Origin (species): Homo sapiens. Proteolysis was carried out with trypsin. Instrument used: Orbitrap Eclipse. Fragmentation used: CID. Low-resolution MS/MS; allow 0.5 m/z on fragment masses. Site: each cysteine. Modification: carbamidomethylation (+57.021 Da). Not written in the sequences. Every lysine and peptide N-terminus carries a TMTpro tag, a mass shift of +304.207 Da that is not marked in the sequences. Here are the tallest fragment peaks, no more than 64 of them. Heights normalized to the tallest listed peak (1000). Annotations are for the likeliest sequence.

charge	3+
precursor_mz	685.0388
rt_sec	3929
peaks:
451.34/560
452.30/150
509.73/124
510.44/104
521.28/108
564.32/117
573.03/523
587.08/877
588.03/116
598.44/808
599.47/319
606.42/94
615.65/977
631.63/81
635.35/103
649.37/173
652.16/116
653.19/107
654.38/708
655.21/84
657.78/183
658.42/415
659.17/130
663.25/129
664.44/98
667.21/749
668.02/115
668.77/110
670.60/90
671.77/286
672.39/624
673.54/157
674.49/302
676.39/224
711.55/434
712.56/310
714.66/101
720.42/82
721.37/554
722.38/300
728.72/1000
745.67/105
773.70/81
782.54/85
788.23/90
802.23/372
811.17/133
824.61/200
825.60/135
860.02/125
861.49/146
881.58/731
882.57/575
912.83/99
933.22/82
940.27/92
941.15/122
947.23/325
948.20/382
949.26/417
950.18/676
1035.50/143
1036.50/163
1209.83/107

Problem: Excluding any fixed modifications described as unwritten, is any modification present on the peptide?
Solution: No, there is none to report.

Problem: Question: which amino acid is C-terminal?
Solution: The residue is lysine (K).

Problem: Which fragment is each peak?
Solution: [(451.34, "y1 +K"), (598.44, "y2 +F"), (711.55, "y3 +L"), (824.61, "y4 +L"), (881.58, "y5 +G"), (667.21, "y9^2"), (721.37, "b4"), (1035.50, "b7 +CPG"), (615.65, "b9^2 +HG"), (671.77, "b10^2 +L"), (728.72, "b11^2 +L"), (802.23, "b12^2 +F"), (587.08, "y8^2 or b8^2"), (606.42, "b3 or b9-H2O^2"), (452.30, "y1 13C"), (599.47, "y2 13C"), (722.38, "b4 13C"), (825.60, "y4 13C")]

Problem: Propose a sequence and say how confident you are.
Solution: ETADCPGHGLLFK (confidence 0.99)